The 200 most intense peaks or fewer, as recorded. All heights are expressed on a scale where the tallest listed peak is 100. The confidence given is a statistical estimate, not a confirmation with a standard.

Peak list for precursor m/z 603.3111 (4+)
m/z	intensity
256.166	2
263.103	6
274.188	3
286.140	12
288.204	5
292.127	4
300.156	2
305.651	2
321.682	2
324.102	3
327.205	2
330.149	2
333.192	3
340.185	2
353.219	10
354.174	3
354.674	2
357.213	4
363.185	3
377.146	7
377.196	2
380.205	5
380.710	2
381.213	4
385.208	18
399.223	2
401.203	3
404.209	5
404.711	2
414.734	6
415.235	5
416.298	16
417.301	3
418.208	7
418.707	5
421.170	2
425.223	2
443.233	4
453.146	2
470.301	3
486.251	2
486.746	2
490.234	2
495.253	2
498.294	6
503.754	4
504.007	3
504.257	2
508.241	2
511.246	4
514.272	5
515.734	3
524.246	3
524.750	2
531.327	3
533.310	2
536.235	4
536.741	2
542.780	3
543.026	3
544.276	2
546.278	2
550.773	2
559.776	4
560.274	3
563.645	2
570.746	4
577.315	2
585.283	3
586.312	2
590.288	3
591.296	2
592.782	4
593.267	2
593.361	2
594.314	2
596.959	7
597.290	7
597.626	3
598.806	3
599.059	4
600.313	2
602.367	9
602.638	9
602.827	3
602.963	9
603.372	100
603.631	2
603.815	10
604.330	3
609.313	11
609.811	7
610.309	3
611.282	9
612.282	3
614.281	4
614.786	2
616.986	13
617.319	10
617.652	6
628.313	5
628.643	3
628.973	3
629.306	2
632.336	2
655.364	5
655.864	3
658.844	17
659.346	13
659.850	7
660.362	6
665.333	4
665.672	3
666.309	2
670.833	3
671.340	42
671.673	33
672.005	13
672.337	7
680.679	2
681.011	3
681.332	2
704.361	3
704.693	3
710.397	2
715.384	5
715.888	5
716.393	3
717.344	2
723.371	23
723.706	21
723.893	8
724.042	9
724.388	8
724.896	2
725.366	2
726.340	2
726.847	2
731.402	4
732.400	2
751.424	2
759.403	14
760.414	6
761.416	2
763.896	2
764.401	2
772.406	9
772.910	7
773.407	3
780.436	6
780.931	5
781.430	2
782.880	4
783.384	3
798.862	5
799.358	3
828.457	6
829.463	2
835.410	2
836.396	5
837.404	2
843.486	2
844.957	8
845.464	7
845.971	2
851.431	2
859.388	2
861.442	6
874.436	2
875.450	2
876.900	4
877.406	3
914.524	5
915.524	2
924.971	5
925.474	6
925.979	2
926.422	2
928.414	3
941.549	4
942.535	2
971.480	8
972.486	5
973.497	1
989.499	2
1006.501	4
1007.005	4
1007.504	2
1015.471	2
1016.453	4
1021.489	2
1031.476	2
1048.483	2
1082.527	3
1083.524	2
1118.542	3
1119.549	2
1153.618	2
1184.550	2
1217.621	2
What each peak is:
416.298,y3
531.327,y4
660.362,y5
731.402,y6
828.457,y7
414.734,y7++
941.549,y8
1153.618,y10
577.315,y10++
385.208,y10+++
655.364,y11++
723.893,y12++
780.436,y13++
844.957,y14++
563.645,y14+++
924.971,y15++
616.986,y15+++
1006.501,y16++
671.340,y16+++
704.361,y17+++
723.371,y18+++
542.780,y18++++
300.156,b3
399.223,b4
321.682,y5-H2O++
715.384,y12-NH3++
544.276,b5-H2O
726.340,b12-H2O++
782.880,b13-H2O++
598.806,precursor-H2O++++
599.059,precursor-NH3++++
453.146,internal YC[+57.0215]E
415.235,y7++ isotope
417.301,y3 isotope
617.319,y15+++ isotope
617.652,y15+++ 2nd isotope
655.864,y11++ isotope
671.673,y16+++ isotope
672.005,y16+++ 2nd isotope
672.337,y16+++ 3rd isotope
704.693,y17+++ isotope
715.888,y12-NH3++ isotope
716.393,y12-NH3++ 2nd isotope
723.706,y18+++ isotope
724.042,y18+++ 2nd isotope
726.847,b12-H2O++ isotope
732.400,y6 isotope
780.931,y13++ isotope
781.430,y13++ 2nd isotope
783.384,b13-H2O++ isotope
829.463,y7 isotope
845.464,y14++ isotope
845.971,y14++ 2nd isotope
925.474,y15++ isotope
925.979,y15++ 2nd isotope
1007.005,y16++ isotope
1007.504,y16++ 2nd isotope
Putative peptide: ELGVYC[+57.0215]EIHRPDLPAEDIRK
Est. probability: 0.99
Modifications: carbamidomethylation on C6 | Elemental formula: C105H168N30O33S | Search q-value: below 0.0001 | Species: Myxococcus xanthus | Observed mass: 2409.215 Da
Likely also present: DFNIVVENDKTQEVR, charge 3, m/z 602.64; its peaks: b2 263.103, y2 274.188, b3 377.146, y5 632.336, y8 989.499, y9 1118.542

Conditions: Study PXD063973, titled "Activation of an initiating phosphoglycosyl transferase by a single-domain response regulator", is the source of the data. The analysed material came from Myxococcus xanthus DK 1622. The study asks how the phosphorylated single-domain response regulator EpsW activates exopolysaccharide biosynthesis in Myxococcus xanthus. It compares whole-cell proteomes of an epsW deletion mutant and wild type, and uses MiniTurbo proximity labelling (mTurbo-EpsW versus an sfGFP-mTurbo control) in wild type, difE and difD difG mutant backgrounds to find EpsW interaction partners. The sample: strain: DK1622 background; material: cells. Digest: trypsin. MS/MS on Orbitrap Exploris 480, fragmentation by HCD.